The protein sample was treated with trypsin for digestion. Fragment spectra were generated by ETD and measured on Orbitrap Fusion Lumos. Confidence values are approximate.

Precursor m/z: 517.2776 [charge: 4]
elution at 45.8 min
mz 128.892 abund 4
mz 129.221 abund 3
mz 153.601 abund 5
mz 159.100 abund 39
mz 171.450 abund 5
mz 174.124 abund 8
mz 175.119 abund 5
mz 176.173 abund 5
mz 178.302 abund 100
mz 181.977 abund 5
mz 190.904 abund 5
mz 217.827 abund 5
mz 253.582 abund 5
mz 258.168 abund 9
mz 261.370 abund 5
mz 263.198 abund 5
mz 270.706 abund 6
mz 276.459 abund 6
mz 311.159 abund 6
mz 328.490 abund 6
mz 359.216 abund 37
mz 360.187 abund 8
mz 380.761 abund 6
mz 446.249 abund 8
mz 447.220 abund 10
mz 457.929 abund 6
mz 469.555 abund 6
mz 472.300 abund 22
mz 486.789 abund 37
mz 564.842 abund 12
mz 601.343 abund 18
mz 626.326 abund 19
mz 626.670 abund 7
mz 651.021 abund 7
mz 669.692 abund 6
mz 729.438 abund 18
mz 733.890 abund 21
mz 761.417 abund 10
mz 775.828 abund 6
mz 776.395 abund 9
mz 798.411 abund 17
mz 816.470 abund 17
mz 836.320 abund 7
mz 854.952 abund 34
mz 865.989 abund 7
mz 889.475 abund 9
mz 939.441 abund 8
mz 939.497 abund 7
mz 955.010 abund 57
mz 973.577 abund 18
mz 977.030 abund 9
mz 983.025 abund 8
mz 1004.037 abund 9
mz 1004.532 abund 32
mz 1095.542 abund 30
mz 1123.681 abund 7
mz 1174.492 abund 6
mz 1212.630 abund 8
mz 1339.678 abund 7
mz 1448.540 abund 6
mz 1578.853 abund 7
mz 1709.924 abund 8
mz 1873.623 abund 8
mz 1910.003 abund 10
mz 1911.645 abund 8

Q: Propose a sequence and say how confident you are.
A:
1. TAQEVETYRRSKEITVR (confident, 99%)

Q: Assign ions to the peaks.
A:
* 159.100 = z1
* 175.119 = y1
* 258.168 = z2
* 359.216 = z3
* 447.220 = c4
* 472.300 = z4
* 486.789 = z8^2
* 564.842 = z9^2
* 601.343 = z5
* 626.326 = c10^2
* 626.670 = z15^3
* 729.438 = z6
* 733.890 = c12^2
* 761.417 = z12^2
* 798.411 = c13^2
* 816.470 = z7
* 854.952 = c14^2
* 939.441 = c8
* 939.497 = z15^2
* 955.010 = c16^2
* 973.577 = z8+H
* 1095.542 = c9

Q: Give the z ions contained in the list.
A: z1, z2, z3, z4, z5, z6, z7, z8, z9, z12 and z15.

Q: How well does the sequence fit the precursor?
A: Computed m/z 517.2802, giving -5.0 ppm error.